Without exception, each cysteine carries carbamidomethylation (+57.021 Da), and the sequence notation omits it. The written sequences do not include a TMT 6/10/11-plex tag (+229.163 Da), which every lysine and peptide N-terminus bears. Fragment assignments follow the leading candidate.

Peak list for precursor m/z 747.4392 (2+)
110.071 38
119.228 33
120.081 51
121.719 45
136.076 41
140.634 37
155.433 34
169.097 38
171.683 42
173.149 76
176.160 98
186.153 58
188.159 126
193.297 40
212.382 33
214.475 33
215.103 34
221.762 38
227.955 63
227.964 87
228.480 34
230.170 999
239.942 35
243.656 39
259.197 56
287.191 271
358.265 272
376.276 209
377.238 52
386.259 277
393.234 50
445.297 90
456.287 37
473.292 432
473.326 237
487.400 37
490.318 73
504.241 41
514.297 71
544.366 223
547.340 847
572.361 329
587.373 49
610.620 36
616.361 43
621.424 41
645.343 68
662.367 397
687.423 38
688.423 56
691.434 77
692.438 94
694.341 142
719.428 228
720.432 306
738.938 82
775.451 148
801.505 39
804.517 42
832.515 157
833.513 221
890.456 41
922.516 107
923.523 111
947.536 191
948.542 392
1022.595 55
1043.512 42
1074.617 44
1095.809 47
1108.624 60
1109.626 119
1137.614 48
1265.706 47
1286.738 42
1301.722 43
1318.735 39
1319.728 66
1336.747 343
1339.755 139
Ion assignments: 376.276: y1+ +K, 490.318: y2+ +N, 547.340: y3+ +G, 662.367: y4+ +N[+0.9840], 775.451: y5+ +L, 922.516: y6+ +F, 1108.624: y8+ +SV, 287.191: b1+ +G, 386.259: b2+ +V, 473.292: b3+ +S, 572.361: b4+ +V, 719.428: b5+ +F, 832.515: b6+ +L, 947.536: b7+ +N[+0.9840], 645.343: y4-NH3+, 259.197: a1+, 358.265: a2+, 445.297: a3+, 544.366: a4+, 691.434: a5+, 804.517: a6+, 120.081: imm(F), 230.170: cleaved tag, 923.523: y6+ M+1
Peptide: GVSVFLN[+0.9840]GNK [confident]
Modified residues: deamidation on N7
Formula: C62[13C]8H114N14[15N]2O19
Error: -1.1 ppm
Share of listed intensity explained: 57%
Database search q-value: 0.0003

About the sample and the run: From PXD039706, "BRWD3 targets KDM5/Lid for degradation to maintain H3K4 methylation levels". The sample was obtained from Drosophila melanogaster. Sample details: material: embryos; time: 18-24 h after egg laying; extract: anti-HA immunoprecipitation; mixed conditions: BRWD3-HA IP and Oregon-R control IP, 3 replicates each. enzyme=trypsin. These are HCD spectra acquired on Orbitrap Fusion.